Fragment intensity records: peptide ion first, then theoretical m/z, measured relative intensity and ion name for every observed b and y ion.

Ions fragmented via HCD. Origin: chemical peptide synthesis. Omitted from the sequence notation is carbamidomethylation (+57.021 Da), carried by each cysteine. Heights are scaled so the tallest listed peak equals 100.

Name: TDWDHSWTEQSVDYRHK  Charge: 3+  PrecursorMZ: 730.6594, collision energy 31
147.113 43 y1
217.082 43 b2
284.172 5 y2
302.172 24 y4++
409.219 5 y6++
440.273 5 y3
452.735 14 y7++
516.765 5 y8++
518.188 5 b4
579.728 14 b9++
581.286 5 y9++
603.336 71 y4
643.757 10 b10++
655.247 14 b5
687.273 5 b11++
718.363 100 y5
724.849 14 y11++
742.279 24 b6
768.365 38 y12++
817.432 38 y6
836.895 43 y13++
894.408 33 y14++
904.464 86 y7
928.358 24 b7
953.903 5 b15++
987.448 29 y15++
1022.433 5 b16++
1029.406 24 b8
1032.522 29 y8
1158.449 33 b9
1161.565 10 y9

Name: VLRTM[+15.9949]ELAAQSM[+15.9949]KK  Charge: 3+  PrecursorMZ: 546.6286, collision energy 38
147.113 23 y1
213.160 4 b2
275.208 18 y2
309.176 19 b5++
319.171 3 y5++
354.689 14 y6++
369.261 7 b3
373.697 35 b6++
390.208 8 y7++
422.243 11 y3
430.239 9 b7++
446.750 4 y8++
465.758 2 b8++
470.309 5 b4
509.275 29 y4
617.344 23 b5
637.334 17 y5
708.371 40 y6
713.363 3 y12++
746.387 100 b6
769.905 5 y13++
779.408 36 y7
859.471 19 b7
892.492 3 y8
930.508 14 b8
1001.545 3 b9

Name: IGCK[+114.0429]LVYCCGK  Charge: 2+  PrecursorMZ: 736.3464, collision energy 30
147.113 13 y1
204.134 15 y2
331.143 13 b3
364.165 39 y3
524.196 43 y4
571.278 7 y8++
573.281 25 b4
651.294 39 y9++
679.804 48 y10++
686.365 18 b5
687.259 100 y5
785.434 19 b6
786.327 66 y6
899.411 62 y7
948.497 9 b7
1141.549 24 y8
1358.601 13 y10

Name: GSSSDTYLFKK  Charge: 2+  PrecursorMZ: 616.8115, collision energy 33
145.061 52 b2
147.113 49 y1
232.093 4 b3
275.208 88 y2
319.125 2 b4
349.715 2 y5++
400.239 12 y6++
422.276 100 y3
434.152 6 b5
457.753 10 y7++
501.269 34 y8++
535.199 4 b6
535.360 63 y4
544.785 50 y9++
588.301 17 y10++
698.263 3 b7
698.424 51 y5
799.471 72 y6
811.347 1 b8
914.498 68 y7
1001.530 73 y8
1088.562 48 y9